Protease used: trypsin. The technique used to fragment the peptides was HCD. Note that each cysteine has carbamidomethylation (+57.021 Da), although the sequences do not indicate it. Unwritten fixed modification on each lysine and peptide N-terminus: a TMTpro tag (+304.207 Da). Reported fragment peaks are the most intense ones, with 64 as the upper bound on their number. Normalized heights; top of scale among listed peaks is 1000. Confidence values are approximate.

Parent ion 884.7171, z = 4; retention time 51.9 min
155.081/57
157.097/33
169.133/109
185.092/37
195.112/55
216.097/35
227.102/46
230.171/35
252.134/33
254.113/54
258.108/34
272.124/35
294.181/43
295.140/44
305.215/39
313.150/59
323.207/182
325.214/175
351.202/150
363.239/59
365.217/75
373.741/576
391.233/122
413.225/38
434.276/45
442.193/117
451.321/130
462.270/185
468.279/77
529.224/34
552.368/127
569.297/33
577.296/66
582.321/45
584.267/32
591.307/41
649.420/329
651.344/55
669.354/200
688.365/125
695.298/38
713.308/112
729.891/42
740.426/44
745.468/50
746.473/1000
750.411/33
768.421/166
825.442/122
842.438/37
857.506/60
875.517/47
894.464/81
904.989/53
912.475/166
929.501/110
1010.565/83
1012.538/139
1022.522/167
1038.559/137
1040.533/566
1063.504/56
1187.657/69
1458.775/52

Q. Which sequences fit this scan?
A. YGGSVGSQPPPVAPEPGPVPSSPSQEPPTK
Match confidence: secure

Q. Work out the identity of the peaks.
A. 451.321 (y1) | 552.368 (y2) | 649.420 (y3) | 325.214 (y3++) | 746.473 (y4) | 373.741 (y4++) | 875.517 (y5) | 1187.657 (y8) | 1458.775 (y11) | 729.891 (y11++) | 904.989 (y15++) | 468.279 (b1) | 582.321 (b3) | 669.354 (b4) | 768.421 (b5) | 825.442 (b6) | 912.475 (b7) | 1040.533 (b8) | 857.506 (y5-H2O) | 651.344 (b4-H2O) | 750.411 (b5-H2O) | 894.464 (b7-H2O) | 1022.522 (b8-H2O) | 740.426 (a5) | 1012.538 (a8) | 155.081 (PG internal) | 157.097 (VG internal) | 185.092 (PS internal) | 195.112 (PP internal) | 216.097 (SQ internal) | 227.102 (PE internal) | 252.134 (PGP internal) | 254.113 (PSS-H2O internal) | 258.108 (QE internal) | 272.124 (PSS internal) | 294.181 (PPV internal) | 295.140 (SQP-H2O internal) | 313.150 (SQP internal) | 351.202 (PGPV internal) | 365.217 (PPVA internal) | 391.233 (PPPV internal) | 442.193 (PSQE internal) | 462.270 (PPPVA internal) | 577.296 (PEPGPV internal) | 584.267 (PSSPSQ internal) | 305.215 (whole tag)